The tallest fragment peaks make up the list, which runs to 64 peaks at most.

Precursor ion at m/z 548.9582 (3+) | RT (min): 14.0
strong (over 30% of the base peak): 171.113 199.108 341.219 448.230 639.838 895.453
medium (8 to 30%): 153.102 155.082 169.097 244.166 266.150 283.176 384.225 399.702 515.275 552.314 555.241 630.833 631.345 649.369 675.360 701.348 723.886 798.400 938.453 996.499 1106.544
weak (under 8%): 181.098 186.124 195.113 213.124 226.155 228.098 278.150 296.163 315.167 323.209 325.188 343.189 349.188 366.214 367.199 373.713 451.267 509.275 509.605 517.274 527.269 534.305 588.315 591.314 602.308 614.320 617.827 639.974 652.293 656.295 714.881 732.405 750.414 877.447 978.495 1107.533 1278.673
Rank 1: TPPAPK[Carbamidomethyl]TPPSSGEPPK, very likely, 90%
Precursor error: +0.5 ppm | Precursor neutral mass: 1643.853 Da | Order not fixed by the main ion series: S11-G12, P15-K16
Matched peaks:
  169.097 int. PA
  171.113 y3(2+)
  181.098 b2-18
  195.113 int. PP
  199.108 b2
  226.155 y2-18
  244.166 y2
  266.150 int. PPA
  278.150 b3-18
  283.176 int. PK[Carbamidomethyl]
  296.163 b3
  323.209 y3-18
  325.188 b6(2+)
  341.219 y3
  349.188 b4-18
  366.214 int. PK[Carbamidomethyl]T-18
  367.199 b4
  384.225 int. PK[Carbamidomethyl]T
  399.702 y8(2+)
  448.230 y9(2+)
  451.267 int. PAPK[Carbamidomethyl]
  509.275 y5-18
  515.275 y15(3+)
  552.314 int. PAPK[Carbamidomethyl]T
  555.241 int. PPSSGE
  588.315 b12(2+)
  591.314 y11(2+)
  614.320 y6
  630.833 y12-18(2+)
  639.838 y12(2+)
  649.369 b6
  675.360 y13(2+)
  701.348 y7
  714.881 y14-18(2+)
  723.886 y14(2+)
  732.405 b7-18
  750.414 b7
  798.400 y8
  877.447 y9-18
  895.453 y9
  978.495 y10-18
  996.499 y10
  1278.673 y12

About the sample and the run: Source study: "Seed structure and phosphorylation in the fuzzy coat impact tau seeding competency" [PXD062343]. The sample derives from Homo sapiens. Experimental condition: treatment: GSK3 beta kinase. Cleavage enzyme: trypsin. The mass spectrometer used was Orbitrap Exploris 480, with HCD as the fragmentation method.